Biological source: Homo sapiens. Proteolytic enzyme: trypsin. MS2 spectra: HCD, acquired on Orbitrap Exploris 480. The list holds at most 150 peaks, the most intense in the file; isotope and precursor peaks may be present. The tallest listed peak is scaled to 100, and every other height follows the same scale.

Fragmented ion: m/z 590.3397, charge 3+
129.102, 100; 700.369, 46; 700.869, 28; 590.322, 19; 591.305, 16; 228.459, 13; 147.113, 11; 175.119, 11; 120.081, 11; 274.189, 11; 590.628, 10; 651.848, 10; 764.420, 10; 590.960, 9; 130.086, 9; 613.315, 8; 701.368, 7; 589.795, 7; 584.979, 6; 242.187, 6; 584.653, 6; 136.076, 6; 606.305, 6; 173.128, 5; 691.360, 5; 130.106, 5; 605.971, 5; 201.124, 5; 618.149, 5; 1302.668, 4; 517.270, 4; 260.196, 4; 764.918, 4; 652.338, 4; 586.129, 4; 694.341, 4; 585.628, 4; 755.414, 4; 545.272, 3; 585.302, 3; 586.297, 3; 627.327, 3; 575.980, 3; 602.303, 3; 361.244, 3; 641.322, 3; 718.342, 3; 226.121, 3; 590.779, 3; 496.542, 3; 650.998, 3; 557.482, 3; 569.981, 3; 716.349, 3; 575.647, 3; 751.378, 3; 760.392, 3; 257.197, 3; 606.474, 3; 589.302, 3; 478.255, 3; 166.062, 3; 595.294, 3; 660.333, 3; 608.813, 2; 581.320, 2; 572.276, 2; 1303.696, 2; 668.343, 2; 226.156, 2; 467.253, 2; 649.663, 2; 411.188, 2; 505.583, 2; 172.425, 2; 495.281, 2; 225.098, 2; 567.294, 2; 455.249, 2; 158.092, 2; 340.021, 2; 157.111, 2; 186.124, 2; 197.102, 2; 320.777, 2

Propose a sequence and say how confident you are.
#1 LKKPPTDEELKETIK, probability 99%

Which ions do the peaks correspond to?
129.10 (y1-18) | 130.09 (y1-17) | 130.11 (y1-18 isotope) | 147.11 (y1) | 242.19 (b2) | 260.20 (y2) | 274.19 (b5-17^2+) | 361.24 (y3) | 411.19 (internal PPTD) | 455.25 (b8^2+) | 495.28 (y8^2+) | 651.85 (y11^2+) | 691.36 (y12-18^2+) | 700.37 (y12^2+) | 700.87 (y12^2+ isotope) | 701.37 (y12^2+ 2nd isotope) | 755.41 (b13^2+) | 764.42 (y13^2+) | 764.92 (y13^2+ isotope) | 1302.67 (y11)

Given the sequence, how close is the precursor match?
m/z (calc) = 590.3400; error = -0.5 ppm.

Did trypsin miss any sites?
2, located after K2 and K11.

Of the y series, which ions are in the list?
y1, y2, y3, y8, y11, y12 and y13.

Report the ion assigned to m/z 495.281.
The m/z 495.281 peak is y8^2+, meaning the last 8 residues (EELKETIK), charge 2+.